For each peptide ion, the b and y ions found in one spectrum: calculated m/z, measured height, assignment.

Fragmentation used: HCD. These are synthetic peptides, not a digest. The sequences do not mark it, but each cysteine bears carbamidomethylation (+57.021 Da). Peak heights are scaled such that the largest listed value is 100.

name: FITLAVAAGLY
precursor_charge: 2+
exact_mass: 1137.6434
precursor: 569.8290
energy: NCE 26
#m/z (Th)	rel. int. %	annotation
182.081	100	y1
261.160	10	b2
295.165	27	y2
844.493	59	b9
957.577	53	b10
$$$$

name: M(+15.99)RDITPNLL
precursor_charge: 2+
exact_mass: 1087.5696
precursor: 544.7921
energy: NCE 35
#m/z (Th)	rel. int. %	annotation
132.102	10	y1
245.186	13	y2
317.155	5	b5^2
365.681	3	b6^2
419.171	7	b3
422.703	4	b7^2
456.282	8	y4
479.245	6	b8^2
532.255	13	b4
633.302	93	b5
844.398	100	b7
957.482	6	b8
$$$$

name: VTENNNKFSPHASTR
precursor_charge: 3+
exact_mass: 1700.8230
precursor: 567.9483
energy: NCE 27
#m/z (Th)	rel. int. %	annotation
175.119	3	y1
201.123	26	b2
286.151	9	y5^2
334.677	31	y6^2
363.199	8	y3
378.193	8	y7^2
434.236	18	y4
451.728	9	y8^2
571.295	11	y5
572.797	8	y10^2
629.818	15	y11^2
634.805	10	b11^2
668.347	30	y6
670.323	3	b12^2
686.839	45	y12^2
751.361	100	y13^2
755.379	12	y7
801.885	61	y14^2
902.448	16	y8
947.458	3	b8
1030.543	3	y9
1034.490	12	b9
$$$$

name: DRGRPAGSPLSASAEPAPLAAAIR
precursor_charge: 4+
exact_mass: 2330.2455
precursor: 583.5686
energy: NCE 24
#m/z (Th)	rel. int. %	annotation
175.119	1	y1
288.203	1	y2
356.229	50	y7^2
359.240	2	y3
365.528	1	b11^3
389.207	1	b12^3
391.748	1	y8^2
399.204	1	b8^2
418.218	3	b13^3
430.277	5	y4
440.274	33	y9^2
441.897	2	b14^3
484.911	6	b15^3
501.314	10	y5
504.273	4	b10^2
517.262	5	b16^3
540.941	4	b17^3
547.789	5	b11^2
573.292	2	b18^3
583.307	32	b12^2
610.987	1	b19^3
614.398	4	y6
626.823	20	b13^2
634.666	1	b20^3
653.348	2	b6
658.345	1	b21^3
662.342	39	b14^2
710.369	1	b7
711.451	45	y7
726.863	100	b15^2
775.390	1	b16^2
782.488	4	y8
797.401	2	b8
810.908	33	b17^2
879.541	38	y9
915.977	1	b19^2
1008.584	2	y10
$$$$

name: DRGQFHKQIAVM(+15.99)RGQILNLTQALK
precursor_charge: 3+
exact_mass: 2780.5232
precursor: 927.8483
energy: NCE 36
#m/z (Th)	rel. int. %	annotation
147.113	100	y1
260.197	78	y2
272.135	15	b2
331.234	50	y3
435.222	36	b7^2
459.293	18	y4
499.252	41	b8^2
555.794	20	b9^2
560.340	15	y5
591.312	19	b10^2
640.847	16	b11^2
673.424	7	y6
714.364	6	b12^2
741.343	18	b6
869.438	13	b7
941.497	13	b16^2
998.039	15	b17^2
1055.060	27	b18^2
1111.602	11	b19^2
$$$$

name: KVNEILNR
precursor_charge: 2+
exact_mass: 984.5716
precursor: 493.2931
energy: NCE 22
#m/z (Th)	rel. int. %	annotation
175.119	11	y1
228.171	21	b2
289.162	6	y2
342.214	3	b3
402.246	14	y3
429.246	4	y7^2
471.256	9	b4
515.330	23	y4
584.340	8	b5
644.373	12	y5
697.424	6	b6
758.416	100	y6
811.467	4	b7
857.484	85	y7
$$$$

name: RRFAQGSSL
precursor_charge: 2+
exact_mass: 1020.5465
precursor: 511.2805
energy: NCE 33
#m/z (Th)	rel. int. %	annotation
132.102	46	y1
219.134	100	y2
266.161	5	b4^2
306.166	8	y3
313.210	13	b2
330.190	26	b5^2
358.701	17	b6^2
402.217	40	b7^2
445.733	66	b8^2
491.246	5	y5
531.315	16	b4
709.352	6	y7
716.395	7	b6
865.453	14	y8
$$$$

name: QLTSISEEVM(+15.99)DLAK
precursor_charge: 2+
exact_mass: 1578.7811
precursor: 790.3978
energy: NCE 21
#m/z (Th)	rel. int. %	annotation
147.113	6	y1
218.150	10	y2
242.150	35	b2
331.234	3	y3
343.198	10	b3
430.230	7	b4
446.261	8	y4
519.245	1	y9^2
543.314	13	b5
575.787	3	y10^2
593.296	13	y5
619.303	4	y11^2
630.346	4	b6
669.826	8	y12^2
692.365	10	y6
726.369	3	y13^2
759.388	4	b7
821.407	17	y7
888.431	2	b8
950.450	18	y8
987.499	2	b9
1037.482	100	y9
1134.535	2	b10
1150.566	13	y10
1237.598	18	y11
1249.562	2	b11
1338.646	35	y12
1362.646	2	b12
1433.683	2	b13
1451.730	1	y13
$$$$

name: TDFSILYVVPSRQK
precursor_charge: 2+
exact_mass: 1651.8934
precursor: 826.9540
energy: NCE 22
#m/z (Th)	rel. int. %	annotation
147.113	1	y1
217.082	2	b2
364.150	3	b3
451.182	11	b4
564.266	17	b5
601.866	6	y10^2
615.357	100	y5
645.382	6	y11^2
677.350	22	b6
714.426	65	y6
718.917	57	y12^2
813.494	57	y7
840.414	19	b7
939.482	25	b8
976.557	77	y8
1038.551	18	b9
1089.641	57	y9
1202.726	7	y10
1378.737	3	b12
1506.795	2	b13
$$$$

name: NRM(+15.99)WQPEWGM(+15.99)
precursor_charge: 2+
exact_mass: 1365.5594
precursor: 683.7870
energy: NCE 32
#m/z (Th)	rel. int. %	annotation
166.053	59	y1
223.075	72	y2
271.151	6	b2
366.666	4	b5^2
409.154	40	y3
415.192	2	b6^2
418.187	5	b3
479.714	2	b7^2
601.264	4	b9^2
604.266	14	b4
635.249	62	y5
732.325	100	b5
958.420	55	b7
1144.499	16	b8
1201.521	6	b9
$$$$

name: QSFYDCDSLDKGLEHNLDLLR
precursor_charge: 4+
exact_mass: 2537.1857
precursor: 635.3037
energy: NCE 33
#m/z (Th)	rel. int. %	annotation
175.119	42	y1
216.098	20	b2
288.203	9	y2
363.166	6	b3
401.287	72	y3
436.586	6	y11^3
440.754	50	y7^2
474.928	5	y12^3
505.275	6	y8^2
512.623	6	y13^3
516.314	65	y4
541.634	23	y14^3
561.817	4	y9^2
579.976	8	y15^3
590.328	48	y10^2
599.258	3	b15^3
629.398	72	y5
633.319	63	y16^3
654.375	70	y11^2
671.662	87	y17^3
711.889	63	y12^2
726.016	48	y18^3
743.441	100	y6
768.431	33	y13^2
775.039	7	y19^3
811.947	57	y14^2
869.460	53	y15^2
880.500	40	y7
949.475	35	y16^2
1006.989	45	y17^2
1009.543	26	y8
1088.521	13	y18^2
1122.627	7	y9
1179.648	28	y10
1231.457	2	b10
1307.743	4	y11
1422.770	4	y12
1535.854	2	y13
$$$$

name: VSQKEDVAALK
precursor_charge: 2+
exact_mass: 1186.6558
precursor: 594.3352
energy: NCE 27
#m/z (Th)	rel. int. %	annotation
147.113	51	y1
187.108	4	b2
260.197	17	y2
331.234	5	y3
429.222	7	b8^2
437.256	6	y8^2
464.740	5	b9^2
501.285	18	y9^2
544.801	100	y10^2
616.366	8	y6
687.331	9	b6
745.409	50	y7
873.504	44	y8
928.473	26	b9
1001.563	6	y9
1041.557	26	b10
$$$$

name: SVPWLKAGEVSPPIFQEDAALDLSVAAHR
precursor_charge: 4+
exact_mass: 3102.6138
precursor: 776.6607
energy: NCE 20
#m/z (Th)	rel. int. %	annotation
187.108	12	b2
383.215	2	y3
454.252	3	y4
484.764	14	b9^2
534.298	2	b10^2
548.278	1	y15^3
553.320	2	y5
577.814	2	b11^2
583.324	2	b5
618.323	2	y17^3
619.828	1	y12^2
640.353	2	y6
650.674	100	y18^3
679.685	12	y19^3
684.349	3	y13^2
748.379	8	y14^2
821.913	7	y15^2
841.106	2	y24^3
868.464	3	y8
878.455	3	y16^2
878.801	2	y25^3
926.981	25	y17^2
940.828	2	y26^3
968.520	23	b9
973.178	54	y27^3
975.508	25	y18^2
981.548	1	y9
1019.024	8	y19^2
1052.585	2	y10
1067.588	3	b10
1068.558	2	y20^2
1154.620	13	b11
$$$$